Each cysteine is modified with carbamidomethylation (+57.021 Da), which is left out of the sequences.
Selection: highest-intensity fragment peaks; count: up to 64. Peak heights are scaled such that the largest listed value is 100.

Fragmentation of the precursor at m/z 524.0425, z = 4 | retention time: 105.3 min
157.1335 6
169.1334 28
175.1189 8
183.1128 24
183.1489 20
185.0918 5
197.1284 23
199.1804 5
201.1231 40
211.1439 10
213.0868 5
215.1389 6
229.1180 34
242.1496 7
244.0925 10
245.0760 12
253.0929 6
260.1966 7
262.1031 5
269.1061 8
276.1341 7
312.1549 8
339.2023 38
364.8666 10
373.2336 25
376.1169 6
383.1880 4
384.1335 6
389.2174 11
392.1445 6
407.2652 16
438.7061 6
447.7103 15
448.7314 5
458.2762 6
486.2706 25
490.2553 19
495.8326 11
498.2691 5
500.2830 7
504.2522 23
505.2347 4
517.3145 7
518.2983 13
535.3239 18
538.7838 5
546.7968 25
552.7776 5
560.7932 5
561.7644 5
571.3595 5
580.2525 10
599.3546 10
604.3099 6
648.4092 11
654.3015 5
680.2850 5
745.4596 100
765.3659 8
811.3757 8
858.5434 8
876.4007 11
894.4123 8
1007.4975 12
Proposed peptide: IDPVMHDGKEIIPIQFLK, 90%
PTMs: none; Theoretical neutral mass: 2092.1391 Da; Precursor error: +0.9 ppm; Share of listed intensity explained: 48%; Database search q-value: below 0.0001; Protein's organism: Ruegeria pomeroyi
Ion assignments:
| m/z | ion |
|---|---|
| 201.1231 | a2 |
| 229.1180 | b2 |
| 260.1966 | y2 |
| 312.1549 | int(DPV) |
| 339.2023 | int(PIQ) |
| 373.2336 | y6^2+ |
| 384.1335 | int(MHD) |
| 389.2174 | int(IQF) |
| 407.2652 | y3 |
| 486.2706 | int(PIQF) |
| 517.3145 | y4-18 |
| 518.2983 | y4-17 |
| 535.3239 | y4 |
| 561.7644 | b10^2+ |
| 580.2525 | int(PVMHD) |
| 599.3546 | int(PIQFL) |
| 648.4092 | y5 |
| 745.4596 | y6 |
| 858.5434 | y7 |

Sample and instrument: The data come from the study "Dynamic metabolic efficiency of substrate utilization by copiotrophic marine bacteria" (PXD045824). The study's record names Alteromonas macleodii and Ruegeria pomeroyi DSS-3. Conditions of this sample: strain: DSS-3; material: cells; medium: glucose + acetate. Digestion of the proteins employed trypsin. Instrument | Orbitrap Fusion.